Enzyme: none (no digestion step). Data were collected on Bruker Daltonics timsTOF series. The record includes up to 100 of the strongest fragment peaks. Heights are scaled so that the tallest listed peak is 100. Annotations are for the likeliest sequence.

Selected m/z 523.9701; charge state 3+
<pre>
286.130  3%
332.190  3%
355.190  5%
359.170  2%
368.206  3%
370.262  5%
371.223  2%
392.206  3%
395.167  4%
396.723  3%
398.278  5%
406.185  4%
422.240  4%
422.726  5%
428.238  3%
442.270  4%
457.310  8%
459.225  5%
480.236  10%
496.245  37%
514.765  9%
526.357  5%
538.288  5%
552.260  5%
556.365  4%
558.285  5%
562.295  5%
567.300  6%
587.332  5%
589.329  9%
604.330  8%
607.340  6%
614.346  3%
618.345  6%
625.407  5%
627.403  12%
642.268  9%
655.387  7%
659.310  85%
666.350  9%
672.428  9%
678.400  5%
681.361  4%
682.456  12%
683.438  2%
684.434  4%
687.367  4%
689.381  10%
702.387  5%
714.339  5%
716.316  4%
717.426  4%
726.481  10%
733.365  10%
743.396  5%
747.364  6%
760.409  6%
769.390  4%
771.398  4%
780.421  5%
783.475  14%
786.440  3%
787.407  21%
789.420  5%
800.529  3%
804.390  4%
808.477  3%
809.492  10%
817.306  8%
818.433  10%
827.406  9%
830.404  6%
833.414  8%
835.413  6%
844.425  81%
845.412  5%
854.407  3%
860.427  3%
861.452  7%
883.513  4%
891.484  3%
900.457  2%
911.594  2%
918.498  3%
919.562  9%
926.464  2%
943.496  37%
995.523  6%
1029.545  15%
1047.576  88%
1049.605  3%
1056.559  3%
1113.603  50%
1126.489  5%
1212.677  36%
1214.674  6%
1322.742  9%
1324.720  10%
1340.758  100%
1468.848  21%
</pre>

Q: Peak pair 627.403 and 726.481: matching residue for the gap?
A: The two peaks differ by 99.078; this matches valine (V), residue mass 99.068.

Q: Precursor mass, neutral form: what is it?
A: 1568.888 Da = 3 × (m/z − 1.00728).

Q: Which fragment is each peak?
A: y12 1340.758, y5 659.310, y7 844.425, y10 1113.603, y8 943.496, y4 496.245, y11 1212.677, y6 787.407, y13 1468.848, b6 627.403, b7 726.481, y7-17 827.406, y12-18 1322.742, b4 457.310, y7(2+) 422.726, internal KVGI 398.278, y6-18 769.390, y9 1056.559, y8-17 926.464, b9 911.594

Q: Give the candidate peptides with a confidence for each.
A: TKKVGIVGKYGTRY
How sure: almost certain

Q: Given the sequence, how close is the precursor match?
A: Calculation gives m/z 523.9752, hence an error of -9.8 ppm.